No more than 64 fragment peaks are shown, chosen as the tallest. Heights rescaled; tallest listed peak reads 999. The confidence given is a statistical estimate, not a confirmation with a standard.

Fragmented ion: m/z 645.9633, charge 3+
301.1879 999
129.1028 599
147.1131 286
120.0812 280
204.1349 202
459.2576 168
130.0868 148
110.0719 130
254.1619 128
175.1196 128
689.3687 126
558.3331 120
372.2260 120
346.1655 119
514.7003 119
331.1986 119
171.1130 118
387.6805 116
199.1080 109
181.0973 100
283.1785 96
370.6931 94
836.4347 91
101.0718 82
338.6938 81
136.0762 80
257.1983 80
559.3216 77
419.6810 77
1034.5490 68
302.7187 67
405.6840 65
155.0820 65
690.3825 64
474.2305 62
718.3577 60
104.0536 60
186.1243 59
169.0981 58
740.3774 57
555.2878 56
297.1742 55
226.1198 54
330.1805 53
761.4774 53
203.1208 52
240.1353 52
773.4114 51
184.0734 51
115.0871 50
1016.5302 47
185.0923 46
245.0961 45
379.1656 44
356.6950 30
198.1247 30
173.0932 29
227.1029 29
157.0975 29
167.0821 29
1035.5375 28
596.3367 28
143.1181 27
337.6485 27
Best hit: KKSS[Phospho]PM[Oxidation]M[Oxidation]PTFMVSAPGK
P(correct): 0.70
Close rivals: KKS[Phospho]SPM[Oxidation]M[Oxidation]PTFMVSAPGK [0.25]
Neutral mass: 1934.868 Da
Explained peaks (best match): [(301.1879, "y3+"), (129.1028, "b2++"), (147.1131, "y1+"), (120.0812, "imm F"), (204.1349, "y2+"), (459.2576, "y5+"), (130.0868, "y1-NH3+"), (689.3687, "y7+"), (372.2260, "y4+"), (171.1130, "int(PT-CO)"), (199.1080, "int(PT)"), (181.0973, "int(PT-H2O)"), (283.1785, "y3-H2O+"), (836.4347, "y8+"), (257.1983, "b2+"), (155.0820, "int(PG)"), (690.3825, "y7+ isotope"), (104.0536, "imm M"), (186.1243, "y2-H2O+"), (169.0981, "int(AP)"), (226.1198, "int(APG)"), (1016.5302, "y10-H2O+"), (245.0961, "int(PM[Oxidation])")]

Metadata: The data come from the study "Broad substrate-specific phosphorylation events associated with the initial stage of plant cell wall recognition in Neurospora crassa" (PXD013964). Species: Neurospora crassa. Recorded for this sample: strain: FGSC 2489; genotype: wild type; medium: Vogel's salts, pre-grown on 2% sucrose; treatment: cellobiose; dose: 0.5%; time: 2 minute; extract: IMAC phosphopeptide enrichment. Spectra were acquired on Q Exactive.